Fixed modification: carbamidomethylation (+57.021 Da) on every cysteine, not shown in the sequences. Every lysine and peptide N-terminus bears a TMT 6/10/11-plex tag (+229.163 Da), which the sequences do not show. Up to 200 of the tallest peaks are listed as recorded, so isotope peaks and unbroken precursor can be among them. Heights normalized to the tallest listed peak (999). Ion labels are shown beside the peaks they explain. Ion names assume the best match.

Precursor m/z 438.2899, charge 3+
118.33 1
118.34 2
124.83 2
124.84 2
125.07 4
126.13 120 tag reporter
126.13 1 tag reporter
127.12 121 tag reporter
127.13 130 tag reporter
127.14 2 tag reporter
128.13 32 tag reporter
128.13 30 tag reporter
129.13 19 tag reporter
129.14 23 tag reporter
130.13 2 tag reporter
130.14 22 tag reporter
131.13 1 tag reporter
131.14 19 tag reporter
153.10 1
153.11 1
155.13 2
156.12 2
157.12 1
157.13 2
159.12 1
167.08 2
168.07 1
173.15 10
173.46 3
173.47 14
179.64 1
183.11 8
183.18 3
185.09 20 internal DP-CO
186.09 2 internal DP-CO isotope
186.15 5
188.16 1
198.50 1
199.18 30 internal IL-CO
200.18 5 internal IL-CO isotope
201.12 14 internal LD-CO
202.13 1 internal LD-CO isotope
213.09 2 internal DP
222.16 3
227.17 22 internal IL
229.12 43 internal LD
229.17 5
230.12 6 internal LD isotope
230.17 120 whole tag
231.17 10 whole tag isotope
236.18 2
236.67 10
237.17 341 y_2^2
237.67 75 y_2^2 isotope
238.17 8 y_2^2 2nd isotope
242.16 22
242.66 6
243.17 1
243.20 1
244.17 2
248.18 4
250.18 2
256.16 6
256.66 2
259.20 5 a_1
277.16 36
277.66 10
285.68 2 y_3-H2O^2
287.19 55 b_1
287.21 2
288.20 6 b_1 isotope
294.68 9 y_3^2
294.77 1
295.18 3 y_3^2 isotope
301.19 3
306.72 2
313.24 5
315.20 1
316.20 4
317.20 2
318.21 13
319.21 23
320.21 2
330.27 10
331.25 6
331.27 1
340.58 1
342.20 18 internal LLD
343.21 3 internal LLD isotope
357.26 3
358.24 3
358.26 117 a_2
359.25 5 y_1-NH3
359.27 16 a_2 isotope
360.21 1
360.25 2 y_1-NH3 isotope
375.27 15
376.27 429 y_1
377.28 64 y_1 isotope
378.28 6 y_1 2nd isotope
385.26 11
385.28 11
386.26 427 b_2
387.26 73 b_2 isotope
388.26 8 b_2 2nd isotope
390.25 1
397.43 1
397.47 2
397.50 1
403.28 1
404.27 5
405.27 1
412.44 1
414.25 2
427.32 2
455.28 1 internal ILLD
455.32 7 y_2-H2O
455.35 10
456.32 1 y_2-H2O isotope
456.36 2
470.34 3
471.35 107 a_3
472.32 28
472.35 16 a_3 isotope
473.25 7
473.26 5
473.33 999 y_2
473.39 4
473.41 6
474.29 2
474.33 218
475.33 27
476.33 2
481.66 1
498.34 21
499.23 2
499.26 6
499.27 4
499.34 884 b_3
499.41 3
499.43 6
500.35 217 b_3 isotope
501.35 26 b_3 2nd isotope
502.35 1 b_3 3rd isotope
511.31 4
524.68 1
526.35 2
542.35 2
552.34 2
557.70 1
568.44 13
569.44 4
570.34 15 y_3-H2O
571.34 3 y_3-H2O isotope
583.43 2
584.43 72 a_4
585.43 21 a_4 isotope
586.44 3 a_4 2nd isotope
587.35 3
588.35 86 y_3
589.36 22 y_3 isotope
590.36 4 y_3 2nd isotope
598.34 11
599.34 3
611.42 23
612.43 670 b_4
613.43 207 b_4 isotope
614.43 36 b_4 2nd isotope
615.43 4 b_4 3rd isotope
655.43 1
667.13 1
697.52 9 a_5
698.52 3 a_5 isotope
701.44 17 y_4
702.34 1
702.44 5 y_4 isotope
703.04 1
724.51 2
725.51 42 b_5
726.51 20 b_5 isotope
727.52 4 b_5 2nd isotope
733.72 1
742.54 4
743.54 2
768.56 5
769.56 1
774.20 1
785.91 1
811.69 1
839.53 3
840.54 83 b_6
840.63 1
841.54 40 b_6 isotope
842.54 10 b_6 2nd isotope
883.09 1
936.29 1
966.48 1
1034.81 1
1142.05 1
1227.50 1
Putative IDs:
1. GVILLDPK, probability 99%
Elemental formula: C56[13C]8H111N11[15N]2O15
Mass error: -4.0 ppm
Cleavages seen: 7 of 7
Source protein: NAD-specific glutamate dehydrogenase (CTHT_0027020, G0S6V6)
Position in protein: 647-654
Protein's organism: Chaetomium thermophilum
Precursor neutral mass: 1311.848 Da
Order not fixed by the main ion series: none

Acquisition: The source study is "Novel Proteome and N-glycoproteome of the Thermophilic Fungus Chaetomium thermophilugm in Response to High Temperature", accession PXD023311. Derived from Thermochaetoides thermophila. The sample: strain: CGMCC 3.17990; material: mycelium; medium: CCM medium; time: 3 days growth; temperature: 30, 50 and 55 °C mixed in one TMT set; fraction: 14. Digested with trypsin. Instrument: Q Exactive Plus, HCD.